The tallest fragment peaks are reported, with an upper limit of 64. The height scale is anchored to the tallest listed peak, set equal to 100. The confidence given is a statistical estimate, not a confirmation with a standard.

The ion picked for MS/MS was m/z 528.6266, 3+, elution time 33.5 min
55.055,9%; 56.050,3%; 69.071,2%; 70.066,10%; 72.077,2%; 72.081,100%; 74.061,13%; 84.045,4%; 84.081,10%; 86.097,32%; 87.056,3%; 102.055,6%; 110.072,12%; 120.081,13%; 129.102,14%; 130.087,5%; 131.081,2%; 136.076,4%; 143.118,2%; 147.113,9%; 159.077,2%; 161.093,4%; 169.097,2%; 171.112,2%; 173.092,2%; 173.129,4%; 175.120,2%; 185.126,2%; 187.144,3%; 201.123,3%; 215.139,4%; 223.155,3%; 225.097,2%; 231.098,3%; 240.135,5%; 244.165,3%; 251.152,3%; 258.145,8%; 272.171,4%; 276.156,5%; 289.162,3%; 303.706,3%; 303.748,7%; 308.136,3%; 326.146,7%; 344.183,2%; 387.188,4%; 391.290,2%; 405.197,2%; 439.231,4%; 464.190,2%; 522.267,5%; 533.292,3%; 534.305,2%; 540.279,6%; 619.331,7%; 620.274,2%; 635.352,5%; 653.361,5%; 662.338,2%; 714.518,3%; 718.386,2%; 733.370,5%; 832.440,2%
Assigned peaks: 147.11 y_1, 74.06 y_1 2+, 276.16 y_2, 405.20 y_3, 533.29 y_4, 662.34 y_5, 733.37 y_6, 832.44 y_7, 326.15 b_3, 439.23 b_4, 540.28 b_5, 653.36 b_6, 129.10 y_1-H2O, 130.09 y_1-NH3, 258.15 y_2-H2O, 387.19 y_3-H2O, 308.14 b_3-H2O, 522.27 b_5-H2O, 635.35 b_6-H2O, 161.09 a_2, 143.12 int. VA-CO, 171.11 int. VA, 187.14 int. IT-CO, 215.14 int. IT, 223.16 int. HI-CO, 225.10 int. SH, 251.15 int. HI, 72.08 Imm-V, 84.05 Imm-E-H2O, 84.08 Imm-K-NH3, 86.10 Imm-L/I, 102.06 Imm-E, 110.07 Imm-H
Best match: TSHITIVVAEKEEK
Posterior probability: 0.99
Elemental formula: C69H118N18O24 | Theoretical neutral mass: 1582.8566 Da | Mass error: +0.8 ppm | Bond coverage: 11 of 13 | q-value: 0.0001 | Protein's organism: Fructobacillus tropaeoli | Precursor neutral mass: 1582.858 Da | Order not shown by the fragments: T1-H3

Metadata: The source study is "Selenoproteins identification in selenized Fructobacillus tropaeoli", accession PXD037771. The sample was taken from Fructobacillus tropaeoli. The sample: strain: CRL 2034; material: cell-free extract; medium: MRSf; time: 24 h growth; extract: size-exclusion chromatography selenium peak fraction, trypsin digest. The protein sample was treated with trypsin for digestion. For these measurements the instrument was Q Exactive HF and fragmentation was done by HCD.